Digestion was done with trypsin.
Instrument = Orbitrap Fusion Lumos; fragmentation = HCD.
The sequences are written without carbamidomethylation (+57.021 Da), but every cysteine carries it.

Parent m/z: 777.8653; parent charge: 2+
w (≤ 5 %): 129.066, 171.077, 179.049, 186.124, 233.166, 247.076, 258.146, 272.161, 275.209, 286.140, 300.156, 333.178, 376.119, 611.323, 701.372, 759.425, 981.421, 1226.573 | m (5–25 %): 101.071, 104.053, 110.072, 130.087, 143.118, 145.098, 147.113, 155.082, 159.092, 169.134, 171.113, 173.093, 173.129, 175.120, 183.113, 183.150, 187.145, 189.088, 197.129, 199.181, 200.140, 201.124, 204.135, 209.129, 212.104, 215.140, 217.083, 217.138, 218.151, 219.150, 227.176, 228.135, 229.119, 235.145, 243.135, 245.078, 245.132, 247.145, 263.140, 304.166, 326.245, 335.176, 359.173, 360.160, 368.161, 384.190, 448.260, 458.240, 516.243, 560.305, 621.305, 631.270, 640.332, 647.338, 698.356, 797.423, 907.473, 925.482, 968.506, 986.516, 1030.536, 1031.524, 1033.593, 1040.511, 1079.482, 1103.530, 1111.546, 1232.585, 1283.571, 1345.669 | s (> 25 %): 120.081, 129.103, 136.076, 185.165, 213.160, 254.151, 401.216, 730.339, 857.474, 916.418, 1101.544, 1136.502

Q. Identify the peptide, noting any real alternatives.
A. ATVFGYWVDDPER [firm]

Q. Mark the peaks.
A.
ion	m/z
y1	175.120
y2	304.166
y3	401.216
y4	516.243
y5	631.270
y6	730.339
y7	916.418
y8	1079.482
y9	1136.502
y10	1283.571
b2	173.093
b3	272.161
y3-NH3	384.190
b2-H2O	155.082
b3-H2O	254.151
b5-H2O	458.240
b6-H2O	621.305
a2	145.098
int(TV-CO)	173.129
int(TV-H2O)	183.113
int(TV)	201.124
int(VF-CO)	219.150
int(VF)	247.145
int(FGY)	368.161
immonium F	120.081
immonium Y	136.076
immonium W	159.092

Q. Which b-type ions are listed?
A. b2 and b3.

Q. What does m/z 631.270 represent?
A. The identity of the m/z 631.270 peak is y5: the last 5 residues (DDPER), charge 1+.